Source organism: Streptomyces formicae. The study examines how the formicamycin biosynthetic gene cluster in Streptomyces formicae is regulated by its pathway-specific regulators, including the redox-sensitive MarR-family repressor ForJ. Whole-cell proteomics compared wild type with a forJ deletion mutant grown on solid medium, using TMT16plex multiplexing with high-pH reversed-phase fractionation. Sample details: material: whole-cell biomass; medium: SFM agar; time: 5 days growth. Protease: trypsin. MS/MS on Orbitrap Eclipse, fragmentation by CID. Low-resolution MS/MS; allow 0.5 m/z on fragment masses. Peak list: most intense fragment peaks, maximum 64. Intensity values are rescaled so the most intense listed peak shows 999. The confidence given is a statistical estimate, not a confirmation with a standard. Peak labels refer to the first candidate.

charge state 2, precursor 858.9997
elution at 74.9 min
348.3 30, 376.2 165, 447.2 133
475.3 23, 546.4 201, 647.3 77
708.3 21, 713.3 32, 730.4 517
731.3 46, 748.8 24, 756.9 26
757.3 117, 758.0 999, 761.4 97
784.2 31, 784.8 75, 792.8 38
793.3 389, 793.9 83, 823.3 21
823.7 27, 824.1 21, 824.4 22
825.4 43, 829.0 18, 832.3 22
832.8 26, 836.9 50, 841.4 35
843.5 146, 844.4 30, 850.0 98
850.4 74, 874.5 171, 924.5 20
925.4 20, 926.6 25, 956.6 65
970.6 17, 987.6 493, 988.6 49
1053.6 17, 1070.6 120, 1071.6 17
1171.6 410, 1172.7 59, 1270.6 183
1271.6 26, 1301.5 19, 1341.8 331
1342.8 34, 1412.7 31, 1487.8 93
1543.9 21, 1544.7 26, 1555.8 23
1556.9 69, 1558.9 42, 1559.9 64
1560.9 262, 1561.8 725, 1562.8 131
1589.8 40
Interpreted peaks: 475.3 (y5), 730.4 (y8), 843.5 (y9), 956.6 (y10), 1070.6 (y11), 1171.6 (y12), 1270.6 (y13), 1341.8 (y14), 447.2 (b2), 647.3 (b4), 761.4 (b5), 874.5 (b6), 987.6 (b7), 713.3 (y8-NH3), 825.4 (y9-H2O), 1053.6 (y11-NH3), 970.6 (b7-NH3), 348.3 (a1), 376.2 (y4 or b1), 546.4 (b3 or y6), 850.0 (p-H2O++), 731.3 (y8 iso1), 844.4 (y9 iso1), 988.6 (b7 iso1), 1071.6 (y11 iso1), 1172.7 (y12 iso1), 1271.6 (y13 iso1), 1342.8 (y14 iso1)
Leading candidate: (+304.21)-AAVTNLLPSAVGSGR [99%]
Mods: a TMTpro tag on the N-terminus
Formula: C68[13C]7H130N20[15N]2O23
Share of listed intensity explained: 49%
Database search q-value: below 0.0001
Source protein: Putative serine protease (KY5_1493, A0A291Q463)
Location: 503-517
Precursor neutral mass: 1715.985 Da